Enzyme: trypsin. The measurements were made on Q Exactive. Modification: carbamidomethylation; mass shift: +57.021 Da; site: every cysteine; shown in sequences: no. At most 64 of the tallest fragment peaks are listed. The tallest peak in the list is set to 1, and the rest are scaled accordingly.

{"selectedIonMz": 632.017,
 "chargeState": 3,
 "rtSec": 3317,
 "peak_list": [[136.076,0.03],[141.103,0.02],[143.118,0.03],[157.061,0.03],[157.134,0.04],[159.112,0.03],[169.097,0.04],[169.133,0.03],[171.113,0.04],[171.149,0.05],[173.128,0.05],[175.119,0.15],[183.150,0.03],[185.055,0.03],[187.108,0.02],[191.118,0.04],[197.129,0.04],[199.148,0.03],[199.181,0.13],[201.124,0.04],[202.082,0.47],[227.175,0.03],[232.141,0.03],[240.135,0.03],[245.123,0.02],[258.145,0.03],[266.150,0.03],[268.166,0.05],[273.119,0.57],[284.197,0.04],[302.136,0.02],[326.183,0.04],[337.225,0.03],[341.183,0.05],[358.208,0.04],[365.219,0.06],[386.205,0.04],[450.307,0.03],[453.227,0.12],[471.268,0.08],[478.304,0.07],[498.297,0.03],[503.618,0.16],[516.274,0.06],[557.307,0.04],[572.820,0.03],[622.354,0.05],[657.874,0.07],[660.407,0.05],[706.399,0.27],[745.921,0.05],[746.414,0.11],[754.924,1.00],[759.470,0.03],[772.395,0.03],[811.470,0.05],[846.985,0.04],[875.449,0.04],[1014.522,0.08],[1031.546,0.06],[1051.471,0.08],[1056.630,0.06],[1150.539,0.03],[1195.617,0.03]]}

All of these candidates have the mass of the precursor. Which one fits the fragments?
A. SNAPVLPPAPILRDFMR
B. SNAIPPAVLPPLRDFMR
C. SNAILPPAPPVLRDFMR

Result: B, SNAIPPAVLPPLRDFMR.

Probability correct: 99%
Peak labels: {"175.12": "y1", "453.23": "y3", "1031.55": "y8", "516.27": "y8(2+)", "572.82": "y9(2+)", "622.35": "y10(2+)", "657.87": "y11(2+)", "706.40": "y12(2+)", "754.92": "y13(2+)", "811.47": "y14(2+)", "846.99": "y15(2+)", "202.08": "b2", "273.12": "b3", "386.21": "b4", "1014.52": "y8-NH3", "745.92": "y13-H2O(2+)", "746.41": "y13-NH3(2+)", "185.06": "b2-NH3", "245.12": "a3", "358.21": "a4", "141.10": "internal PA-CO", "143.12": "internal AV-CO", "169.10": "internal PA", "171.11": "internal AV", "266.15": "internal PPA", "268.17": "internal PAV", "284.20": "internal AVL", "365.22": "internal PPAV", "478.30": "internal PPAVL"}